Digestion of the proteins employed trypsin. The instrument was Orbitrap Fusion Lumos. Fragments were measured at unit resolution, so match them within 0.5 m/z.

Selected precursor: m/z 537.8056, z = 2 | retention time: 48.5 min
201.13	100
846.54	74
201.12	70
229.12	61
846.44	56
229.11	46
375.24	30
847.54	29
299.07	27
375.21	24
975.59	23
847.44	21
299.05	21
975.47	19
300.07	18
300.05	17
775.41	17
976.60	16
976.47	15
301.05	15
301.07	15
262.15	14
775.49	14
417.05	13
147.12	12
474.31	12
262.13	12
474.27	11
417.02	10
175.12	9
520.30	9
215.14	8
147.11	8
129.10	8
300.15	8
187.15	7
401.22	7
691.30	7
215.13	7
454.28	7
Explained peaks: 147.12 y1 +K, 262.15 y2 +D, 375.24 y3 +L, 474.31 y4 +V, 775.41 y7 +STL, 846.54 y8 +A, 975.59 y9 +E, 229.12 b2 +VE, 300.15 b3 +A, 129.10 y1-H2O, 201.13 a2, 847.44 y8 13C, 976.47 y9 13C
Interpretation: VEASTLVLDK (prob. 0.99)
Theoretical neutral mass: 1073.5968 Da; Mass error: -0.2 ppm; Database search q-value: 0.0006; Order not fixed by the main ion series: S4-L6